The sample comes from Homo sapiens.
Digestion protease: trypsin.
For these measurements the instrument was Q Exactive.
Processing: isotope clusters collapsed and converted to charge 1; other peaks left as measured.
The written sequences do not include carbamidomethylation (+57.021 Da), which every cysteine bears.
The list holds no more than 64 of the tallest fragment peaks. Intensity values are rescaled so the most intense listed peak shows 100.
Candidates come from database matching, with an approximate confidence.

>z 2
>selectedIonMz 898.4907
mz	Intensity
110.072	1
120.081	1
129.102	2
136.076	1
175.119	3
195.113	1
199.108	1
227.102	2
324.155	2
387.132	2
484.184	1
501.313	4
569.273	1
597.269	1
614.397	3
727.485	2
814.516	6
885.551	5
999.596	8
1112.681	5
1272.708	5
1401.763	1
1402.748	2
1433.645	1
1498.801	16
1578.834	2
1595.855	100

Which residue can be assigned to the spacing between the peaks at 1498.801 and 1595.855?
The step is 97.054; proline (P) has residue mass 97.053 and matches it.

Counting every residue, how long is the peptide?
The peptide has 17 residues.

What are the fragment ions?
y1 (175.119) | PP internal (195.113) | PE-28 internal (199.108) | PE internal (227.102) | PPE internal (324.155) | PEC internal (387.132) | PPEC internal (484.184) | y5 (501.313) | PPECL internal (597.269) | y6 (614.397) | y7 (727.485) | y8 (814.516) | y9 (885.551) | y10 (999.596) | y11 (1112.681) | y12 (1272.708) | y13 (1401.763) | y14 (1498.801) | y15-17 (1578.834) | y15 (1595.855)

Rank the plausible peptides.
* LSPPECLNASLLGGVLR - near certain